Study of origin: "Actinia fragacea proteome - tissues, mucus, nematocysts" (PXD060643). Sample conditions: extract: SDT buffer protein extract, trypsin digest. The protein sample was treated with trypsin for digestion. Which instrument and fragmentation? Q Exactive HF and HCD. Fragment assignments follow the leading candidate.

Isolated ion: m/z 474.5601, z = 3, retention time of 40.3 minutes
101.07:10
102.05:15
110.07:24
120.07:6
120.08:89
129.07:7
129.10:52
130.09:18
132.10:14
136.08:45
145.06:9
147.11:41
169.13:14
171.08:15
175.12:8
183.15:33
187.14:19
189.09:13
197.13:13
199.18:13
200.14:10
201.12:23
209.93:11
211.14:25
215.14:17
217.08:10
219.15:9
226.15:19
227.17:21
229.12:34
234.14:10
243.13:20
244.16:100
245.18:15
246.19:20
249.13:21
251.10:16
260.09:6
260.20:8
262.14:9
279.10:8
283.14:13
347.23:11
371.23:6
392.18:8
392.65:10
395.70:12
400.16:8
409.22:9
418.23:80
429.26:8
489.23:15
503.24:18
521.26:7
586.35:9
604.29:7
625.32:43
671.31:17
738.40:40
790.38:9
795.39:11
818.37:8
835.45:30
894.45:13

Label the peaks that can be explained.
147.11,y1 +K
244.16,y2 +P
503.24,y5 +SGD
604.29,y6 +T
409.22,b4
671.31,b6 +FD
818.37,b7 +F
129.10,y1-H2O
130.09,y1-NH3
226.15,y2-H2O
790.38,a7
260.09,internal SGD
400.16,internal HFD
110.07,imm. H
120.08,imm. F

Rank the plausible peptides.
TGIHFDFTSGDPK, probability 99%

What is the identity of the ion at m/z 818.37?
That's b7 at m/z 818.37, in other words the first 7 residues (TGIHFDF), charge 1+.